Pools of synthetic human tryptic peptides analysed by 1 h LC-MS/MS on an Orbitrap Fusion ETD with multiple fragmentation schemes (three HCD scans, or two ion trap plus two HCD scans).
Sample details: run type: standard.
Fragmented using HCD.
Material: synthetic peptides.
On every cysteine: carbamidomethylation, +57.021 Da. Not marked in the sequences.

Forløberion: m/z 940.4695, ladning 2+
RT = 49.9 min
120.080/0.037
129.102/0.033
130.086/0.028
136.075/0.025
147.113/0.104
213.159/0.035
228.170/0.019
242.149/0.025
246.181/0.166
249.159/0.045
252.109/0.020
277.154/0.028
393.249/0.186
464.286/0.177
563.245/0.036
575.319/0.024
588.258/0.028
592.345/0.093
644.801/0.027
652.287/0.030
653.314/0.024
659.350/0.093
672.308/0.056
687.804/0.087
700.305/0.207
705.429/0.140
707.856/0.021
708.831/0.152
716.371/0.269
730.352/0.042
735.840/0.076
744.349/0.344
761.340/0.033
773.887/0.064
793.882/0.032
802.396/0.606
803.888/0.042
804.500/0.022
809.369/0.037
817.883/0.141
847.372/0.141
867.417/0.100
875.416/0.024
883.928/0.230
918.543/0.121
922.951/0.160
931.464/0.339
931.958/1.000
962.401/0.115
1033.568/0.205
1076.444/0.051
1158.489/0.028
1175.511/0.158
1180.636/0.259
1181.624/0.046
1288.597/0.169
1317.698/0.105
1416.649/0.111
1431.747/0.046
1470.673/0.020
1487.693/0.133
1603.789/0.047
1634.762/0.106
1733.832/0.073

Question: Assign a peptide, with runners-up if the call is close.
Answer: LYGDNHFDNVLQAFVK
Est. probability: 99%

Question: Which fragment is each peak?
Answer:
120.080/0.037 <imm(F)>
129.102/0.033 <y1-H2O>
130.086/0.028 <y1-NH3>
136.075/0.025 <imm(Y)>
147.113/0.104 <y1>
213.159/0.035 <int(VL)>
228.170/0.019 <y2-H2O>
242.149/0.025 <int(LQ)>
246.181/0.166 <y2>
249.159/0.045 <a2>
252.109/0.020 <int(NH)>
277.154/0.028 <b2>
393.249/0.186 <y3>
464.286/0.177 <y4>
563.245/0.036 <b5>
575.319/0.024 <y5-NH3>
588.258/0.028 <b10^2+>
592.345/0.093 <y5>
644.801/0.027 <b11^2+>
652.287/0.030 <n/a>
653.314/0.024 <n/a>
659.350/0.093 <y11^2+>
672.308/0.056 <a6>
687.804/0.087 <n/a>
700.305/0.207 <b6>
705.429/0.140 <y6>
707.856/0.021 <y12-NH3^2+>
708.831/0.152 <b12^2+>
716.371/0.269 <y12^2+>
730.352/0.042 <n/a>
735.840/0.076 <b13-NH3^2+>
744.349/0.344 <b13^2+>
761.340/0.033 <n/a>
773.887/0.064 <y13^2+>
793.882/0.032 <y14-NH3^2+>
802.396/0.606 <y14^2+>
803.888/0.042 <n/a>
804.500/0.022 <y7>
809.369/0.037 <b14-NH3^2+>
817.883/0.141 <b14^2+>
847.372/0.141 <b7>
867.417/0.100 <b15^2+>
875.416/0.024 <y15-NH3^2+>
883.928/0.230 <y15^2+>
918.543/0.121 <y8>
922.951/0.160 <n/a>
931.464/0.339 <precursor-H2O^2+>
931.958/1.000 <precursor-NH3^2+>
962.401/0.115 <b8>
1033.568/0.205 <y9>
1076.444/0.051 <b9>
1158.489/0.028 <b10-NH3>
1175.511/0.158 <b10>
1180.636/0.259 <y10>
1181.624/0.046 <n/a>
1288.597/0.169 <b11>
1317.698/0.105 <y11>
1416.649/0.111 <b12>
1431.747/0.046 <y12>
1470.673/0.020 <b13-NH3>
1487.693/0.133 <b13>
1603.789/0.047 <y14>
1634.762/0.106 <b14>
1733.832/0.073 <b15>

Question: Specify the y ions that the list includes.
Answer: y1, y2, y3, y4, y5, y6, y7, y8, y9, y10, y11, y12, y13, y14 and y15.

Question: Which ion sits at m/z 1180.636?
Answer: The peak at m/z 1180.636 is y10: the last 10 residues (FDNVLQAFVK), charge 1+.